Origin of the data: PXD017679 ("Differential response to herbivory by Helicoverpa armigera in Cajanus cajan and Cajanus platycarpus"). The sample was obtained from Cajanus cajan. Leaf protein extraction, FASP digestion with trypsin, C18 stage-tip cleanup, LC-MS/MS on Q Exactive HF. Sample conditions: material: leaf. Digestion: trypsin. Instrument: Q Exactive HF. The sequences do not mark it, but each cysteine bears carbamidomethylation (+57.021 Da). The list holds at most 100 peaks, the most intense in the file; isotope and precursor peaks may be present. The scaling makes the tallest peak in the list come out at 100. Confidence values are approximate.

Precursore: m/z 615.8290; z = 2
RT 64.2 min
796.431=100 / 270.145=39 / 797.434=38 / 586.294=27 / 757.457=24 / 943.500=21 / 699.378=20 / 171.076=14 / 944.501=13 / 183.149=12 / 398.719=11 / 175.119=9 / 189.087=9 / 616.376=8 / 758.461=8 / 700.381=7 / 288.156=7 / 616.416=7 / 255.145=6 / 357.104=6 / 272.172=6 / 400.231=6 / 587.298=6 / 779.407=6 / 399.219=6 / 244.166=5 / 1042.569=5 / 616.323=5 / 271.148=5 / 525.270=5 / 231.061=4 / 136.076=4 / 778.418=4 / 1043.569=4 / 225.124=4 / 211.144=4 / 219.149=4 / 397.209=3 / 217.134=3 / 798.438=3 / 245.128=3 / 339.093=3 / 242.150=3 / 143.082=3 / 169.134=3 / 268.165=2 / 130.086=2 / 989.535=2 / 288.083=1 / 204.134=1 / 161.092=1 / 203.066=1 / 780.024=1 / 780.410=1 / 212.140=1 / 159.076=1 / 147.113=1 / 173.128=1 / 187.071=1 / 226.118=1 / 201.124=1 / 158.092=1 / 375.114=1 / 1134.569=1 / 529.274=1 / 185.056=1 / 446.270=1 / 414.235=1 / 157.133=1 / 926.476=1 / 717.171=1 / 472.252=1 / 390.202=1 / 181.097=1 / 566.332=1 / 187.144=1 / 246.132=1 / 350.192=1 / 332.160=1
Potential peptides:
#1 STVFPLGEQPR | 99%
Modifications: none | Molecular formula: C55H87N15O17 | Calculated monoisotopic mass: 1229.6404 Da | Precursor error: +2.4 ppm | Matched intensity: 79% | Bond coverage: 9 of 10 | Organism: Cajanus cajan | Residues the ladder does not order: S1-T2
Identified fragments: 158.092 = y1-NH3, 159.076 = internal GE-CO, 161.092 = a2, 171.076 = b2-H2O, 173.128 = internal TV-CO, 175.119 = y1, 183.149 = internal PL-CO, 187.071 = internal GE, 189.087 = b2, 201.124 = internal TV, 211.144 = internal PL, 217.134 = internal FP-CO, 226.118 = internal QP, 245.128 = internal FP, 246.132 = internal FP 13C, 255.145 = y2-NH3, 268.165 = internal PLG, 270.145 = b3-H2O, 271.148 = b3-H2O 13C, 272.172 = y2, 288.156 = b3, 350.192 = y6(2+), 397.209 = internal PLGE, 398.719 = y7(2+), 399.219 = y7(2+) 13C, 400.231 = y3, 472.252 = y8(2+), 525.270 = internal PLGEQ, 529.274 = y4, 586.294 = y5, 587.298 = y5 13C, 699.378 = y6, 700.381 = y6 13C, 778.418 = y7-H2O, 779.407 = y7-NH3, 780.410 = y7-NH3 13C, 796.431 = y7, 797.434 = y7 13C, 798.438 = y7 13C2, 926.476 = y8-NH3, 943.500 = y8, 944.501 = y8 13C, 1042.569 = y9, 1043.569 = y9 13C